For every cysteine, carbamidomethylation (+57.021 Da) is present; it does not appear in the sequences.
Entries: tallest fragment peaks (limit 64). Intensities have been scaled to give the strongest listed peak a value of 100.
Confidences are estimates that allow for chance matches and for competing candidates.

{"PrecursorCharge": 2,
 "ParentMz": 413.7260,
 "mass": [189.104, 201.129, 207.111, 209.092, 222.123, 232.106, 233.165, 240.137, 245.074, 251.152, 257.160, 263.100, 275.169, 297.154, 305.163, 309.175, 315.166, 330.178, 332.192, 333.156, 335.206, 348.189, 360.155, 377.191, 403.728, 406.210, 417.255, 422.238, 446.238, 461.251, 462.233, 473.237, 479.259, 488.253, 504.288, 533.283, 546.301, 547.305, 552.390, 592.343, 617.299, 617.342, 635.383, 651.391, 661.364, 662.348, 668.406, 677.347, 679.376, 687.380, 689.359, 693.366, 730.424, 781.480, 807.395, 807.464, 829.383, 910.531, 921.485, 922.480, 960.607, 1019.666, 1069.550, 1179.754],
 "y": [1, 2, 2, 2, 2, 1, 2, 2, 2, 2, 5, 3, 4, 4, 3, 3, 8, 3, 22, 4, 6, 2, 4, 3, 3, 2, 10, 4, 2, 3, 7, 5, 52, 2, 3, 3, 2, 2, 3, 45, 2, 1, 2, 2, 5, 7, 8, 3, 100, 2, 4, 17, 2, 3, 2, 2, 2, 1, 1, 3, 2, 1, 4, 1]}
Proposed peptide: FSLFGQK - 0.99
Molecular formula: C40H59N9O10 | Calculated mass: 825.4385 Da | Backbone bonds with an ion: 5 of 6 | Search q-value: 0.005 | Source protein: Aminoacyl tRNA synthase complex-interacting multifunctional protein 2 (Aimp2, Q8R010)
Interpreted peaks: 275.17 -> y_2+ +QK; 332.19 -> y_3+ +G; 479.26 -> y_4+ +F; 240.14 -> y_4++; 592.34 -> y_5+ +L; 679.38 -> y_6+ +S; 348.19 -> b_3+ +FSL; 257.16 -> y_2-H2O+; 315.17 -> y_3-NH3+; 461.25 -> y_4-H2O+; 462.23 -> y_4-NH3+; 661.36 -> y_6-H2O+; 662.35 -> y_6-NH3+; 330.18 -> b_3-H2O+; 207.11 -> a_2+; 333.16 -> FGQ internal; 446.24 -> LFGQ internal

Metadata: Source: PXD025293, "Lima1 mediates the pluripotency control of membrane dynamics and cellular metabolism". In terms of species, the sample is from Mus musculus. The digest was prepared with trypsin. Tandem mass spectra were obtained on timsTOF Pro. Note that fragments of known charge are reported as if singly charged.